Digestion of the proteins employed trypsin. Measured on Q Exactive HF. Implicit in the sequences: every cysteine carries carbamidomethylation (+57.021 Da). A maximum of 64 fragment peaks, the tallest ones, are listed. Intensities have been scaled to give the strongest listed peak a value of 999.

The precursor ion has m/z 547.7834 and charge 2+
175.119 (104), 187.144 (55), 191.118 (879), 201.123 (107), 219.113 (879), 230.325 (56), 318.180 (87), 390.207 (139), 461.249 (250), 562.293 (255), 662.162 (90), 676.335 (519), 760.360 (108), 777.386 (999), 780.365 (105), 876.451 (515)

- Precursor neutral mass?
  Take the m/z, subtract 1.00728, multiply what remains by 2, and you get 1093.552 Da.

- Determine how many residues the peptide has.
  It has 10 residues.

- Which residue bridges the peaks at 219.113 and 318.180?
  A residue mass of 99.068, that of valine (V), matches the observed gap of 99.067.

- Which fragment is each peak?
  y1 +R	175.12
y3 +SQ	390.21
y4 +A	461.25
y5 +T	562.29
y6 +N	676.34
y7 +T	777.39
y8 +V	876.45
b2 +AF	219.11
b3 +V	318.18
y7-NH3	760.36
a2	191.12
internal-VT	201.12

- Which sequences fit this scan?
  1. AFVTNTASQR 99%

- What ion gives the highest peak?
  m/z 777.386, ion y7, the last 7 residues (TNTASQR), charge 1+.

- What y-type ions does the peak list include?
  y1, y3, y4, y5, y6, y7 and y8.

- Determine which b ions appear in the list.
  b2 and b3.